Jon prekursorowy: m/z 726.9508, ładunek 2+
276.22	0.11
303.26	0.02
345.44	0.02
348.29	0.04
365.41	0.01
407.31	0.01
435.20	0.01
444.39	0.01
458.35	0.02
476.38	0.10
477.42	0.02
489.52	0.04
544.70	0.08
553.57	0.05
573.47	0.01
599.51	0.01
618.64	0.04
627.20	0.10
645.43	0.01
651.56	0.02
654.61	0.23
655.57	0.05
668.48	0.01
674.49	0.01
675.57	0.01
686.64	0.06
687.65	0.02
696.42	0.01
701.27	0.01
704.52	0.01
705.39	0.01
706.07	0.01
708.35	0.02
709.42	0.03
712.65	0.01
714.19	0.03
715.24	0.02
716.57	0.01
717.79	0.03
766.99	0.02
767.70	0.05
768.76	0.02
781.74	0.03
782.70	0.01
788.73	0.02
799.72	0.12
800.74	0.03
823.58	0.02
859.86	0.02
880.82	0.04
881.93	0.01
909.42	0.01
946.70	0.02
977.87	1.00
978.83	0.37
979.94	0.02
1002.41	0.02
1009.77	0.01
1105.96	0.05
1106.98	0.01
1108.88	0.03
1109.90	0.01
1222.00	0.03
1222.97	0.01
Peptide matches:
- SLFQPLLPIVLGR (prob. 99%)
Modified residues: none
Theoretical neutral mass: 1451.8864 Da
Intensity explained: 77%
Backbone bonds with an ion: 8 of 12
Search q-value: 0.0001
Marked peaks: y9 977.87; y9 isotope 978.83; y6 654.61; b7 799.72; b4 476.38; y11²⁺ 627.20; b6 686.64; y10 1105.96; y7 767.70; y6 isotope 655.57; y10²⁺ 553.57; y8 880.82; y9²⁺ 489.52; b3 348.29; b7 isotope 800.74; b10 1108.88; b11 1222.00; b7-H2O 781.74; y3 345.44; b4-H2O 458.35; b4 isotope 477.42; b6 isotope 687.65; y7 isotope 768.76; b10 isotope 1109.90; y10 isotope 1106.98; b11 isotope 1222.97; y8 isotope 881.93

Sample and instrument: The sample derives from Selaginella moellendorffii. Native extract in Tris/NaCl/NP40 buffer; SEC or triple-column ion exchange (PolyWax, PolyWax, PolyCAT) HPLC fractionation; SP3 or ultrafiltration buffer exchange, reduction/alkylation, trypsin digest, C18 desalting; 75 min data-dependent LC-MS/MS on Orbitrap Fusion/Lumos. Experimental condition: run type: fraction series; material: green tissue; extract: native protein extract, size exclusion chromatography; fraction: SEC fraction 20. Proteolytic enzyme: trypsin. Measurements were performed with Orbitrap Fusion Lumos as the instrument. Fragment tolerance: 0.5 m/z.